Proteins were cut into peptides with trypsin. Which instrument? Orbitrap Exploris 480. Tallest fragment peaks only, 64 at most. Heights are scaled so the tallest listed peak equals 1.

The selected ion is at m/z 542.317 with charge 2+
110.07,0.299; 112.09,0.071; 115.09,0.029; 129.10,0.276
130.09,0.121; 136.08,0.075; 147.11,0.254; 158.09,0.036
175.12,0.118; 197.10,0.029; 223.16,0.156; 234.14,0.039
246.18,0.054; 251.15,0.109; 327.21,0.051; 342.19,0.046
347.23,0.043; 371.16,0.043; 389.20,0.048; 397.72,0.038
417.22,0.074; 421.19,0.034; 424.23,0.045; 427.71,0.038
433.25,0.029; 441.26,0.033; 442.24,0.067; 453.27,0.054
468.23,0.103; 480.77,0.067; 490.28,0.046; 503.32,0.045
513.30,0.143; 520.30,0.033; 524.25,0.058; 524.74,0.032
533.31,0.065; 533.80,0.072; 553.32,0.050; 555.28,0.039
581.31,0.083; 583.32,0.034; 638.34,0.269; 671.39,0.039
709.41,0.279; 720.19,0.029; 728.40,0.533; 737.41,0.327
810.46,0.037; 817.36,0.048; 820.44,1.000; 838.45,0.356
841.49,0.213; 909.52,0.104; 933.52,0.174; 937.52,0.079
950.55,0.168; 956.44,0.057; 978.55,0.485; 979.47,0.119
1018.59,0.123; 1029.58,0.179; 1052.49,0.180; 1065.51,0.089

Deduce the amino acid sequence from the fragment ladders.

The precursor is at m/z 542.317, its charge is 2+, and its neutral mass is 1082.619 Da.

Series: y; read from: C-terminus; start: water plus a proton (19.018):
y1 147.11: +128.09 = K
y2 246.18: +99.07 = V
y3 347.23: +101.05 = T
y? 503.32: +156.09 = possibly R, or G + V
Interval from the last y ion to the full peptide (MH+): 580.31 = a gap of unknown composition

b ladder, read from the N-terminal end, beginning with a proton (1.007):
b? 468.23: +467.22 = a gap of unknown composition
b? 581.31: +113.08 = L/I
b? 638.34: +57.03 = G
b? 737.41: +99.07 = V
b? 838.45: +101.04 = T
b? 937.52: +99.07 = V
Delta (MH+ - H2O - last b): 128.10 = K

So far the sequence reads <gap 467.22>LGVTVK, with masses in place of the unread parts. Read L as L or I.

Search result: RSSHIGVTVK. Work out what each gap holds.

RSSH weighs 467.224, for the gap of 467.22.
The whole peptide comes to 1082.620 Da, against 1082.619 measured.

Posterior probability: 0.99
Matched peaks: 147.11 -> y1 +K; 246.18 -> y2 +V; 347.23 -> y3 +T; 503.32 -> y5 +GV; 468.23 -> b4; 581.31 -> b5 +I; 638.34 -> b6 +G; 737.41 -> b7 +V; 838.45 -> b8 +T; 937.52 -> b9 +V; 129.10 -> y1-H2O; 130.09 -> y1-NH3; 909.52 -> y9-H2O; 820.44 -> b8-H2O; 553.32 -> a5; 709.41 -> a7; 810.46 -> a8; 533.31 -> precursor-H2O^2; 533.80 -> precursor-NH3^2; 223.16 -> int(HI-CO); 251.15 -> int(HI); 110.07 -> imm. H; 112.09 -> imm. R-NH3